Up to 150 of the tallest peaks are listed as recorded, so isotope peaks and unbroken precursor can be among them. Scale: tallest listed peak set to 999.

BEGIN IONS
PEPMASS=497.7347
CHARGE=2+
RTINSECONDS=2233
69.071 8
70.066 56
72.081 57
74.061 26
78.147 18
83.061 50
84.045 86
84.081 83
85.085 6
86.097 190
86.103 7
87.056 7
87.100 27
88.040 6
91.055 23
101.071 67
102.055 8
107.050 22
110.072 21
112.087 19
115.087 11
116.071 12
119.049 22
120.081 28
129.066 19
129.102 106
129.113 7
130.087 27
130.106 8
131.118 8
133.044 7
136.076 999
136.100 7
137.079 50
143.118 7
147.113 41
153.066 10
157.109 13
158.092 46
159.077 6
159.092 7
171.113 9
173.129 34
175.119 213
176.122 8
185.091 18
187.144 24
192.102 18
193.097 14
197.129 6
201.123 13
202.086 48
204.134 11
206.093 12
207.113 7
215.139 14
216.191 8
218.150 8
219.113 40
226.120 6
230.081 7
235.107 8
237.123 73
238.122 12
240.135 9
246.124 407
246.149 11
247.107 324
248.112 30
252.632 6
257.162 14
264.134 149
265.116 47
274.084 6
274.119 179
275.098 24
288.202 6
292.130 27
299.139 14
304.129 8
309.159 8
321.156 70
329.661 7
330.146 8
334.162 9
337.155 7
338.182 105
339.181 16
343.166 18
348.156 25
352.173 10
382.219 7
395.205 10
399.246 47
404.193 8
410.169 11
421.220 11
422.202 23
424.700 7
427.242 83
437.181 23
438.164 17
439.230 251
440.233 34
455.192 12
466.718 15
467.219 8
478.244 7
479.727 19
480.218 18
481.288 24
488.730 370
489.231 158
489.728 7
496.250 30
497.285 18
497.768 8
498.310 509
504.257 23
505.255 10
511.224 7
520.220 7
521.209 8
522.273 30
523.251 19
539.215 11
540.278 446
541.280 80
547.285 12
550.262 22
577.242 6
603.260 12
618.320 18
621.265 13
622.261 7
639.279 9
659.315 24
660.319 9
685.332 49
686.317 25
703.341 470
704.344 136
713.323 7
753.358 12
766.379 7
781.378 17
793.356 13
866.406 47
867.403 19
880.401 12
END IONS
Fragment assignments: 175.119 (y1 +R) | 338.182 (y2 +Y) | 439.230 (y3 +T) | 540.278 (y4 +T) | 703.341 (y5 +Y) | 352.173 (y5++) | 866.406 (y6 +Y) | 292.130 (b2 +QY) | 455.192 (b3 +Y) | 157.109 (y1-H2O) | 158.092 (y1-NH3) | 321.156 (y2-NH3) | 421.220 (y3-H2O) | 422.202 (y3-NH3) | 522.273 (y4-H2O) | 523.251 (y4-NH3) | 685.332 (y5-H2O) | 686.317 (y5-NH3) | 343.166 (y5-H2O++) | 424.700 (y6-H2O++) | 274.119 (b2-H2O) | 437.181 (b3-H2O) | 438.164 (b3-NH3) | 539.215 (b4-NH3) | 639.279 (b5-H2O) | 101.071 (a1) | 264.134 (a2) | 488.730 (parent-H2O++) | 74.061 (Imm-T) | 84.045 (Imm-Q-NH3) | 112.087 (Imm-R-NH3) | 129.113 (Imm-R) | 136.076 (Imm-Y) | 137.079 (Imm-Y iso1) | 176.122 (y1 iso1) | 440.233 (y3 iso1) | 489.231 (parent-H2O++ iso1) | 489.728 (parent-H2O++ iso2) | 541.280 (y4 iso1) | 704.344 (y5 iso1) | 867.403 (y6 iso1)
Candidate: QYYTTYR, secure, 99%
Modifications: none; Chemical formula: C46H63N11O14; Theoretical neutral mass: 993.4556 Da; Mass error: -0.8 ppm; Intensity explained: 56%; Measured neutral mass: 993.455 Da

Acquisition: Taxon: Segatella baroniae B14. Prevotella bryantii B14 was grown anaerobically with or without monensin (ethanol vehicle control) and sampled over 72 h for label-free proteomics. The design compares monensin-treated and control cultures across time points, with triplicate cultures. Experimental condition: strain: B14; material: cells; medium: M2-B. The peptides result from digestion with trypsin. Setup: Q Exactive HF, HCD.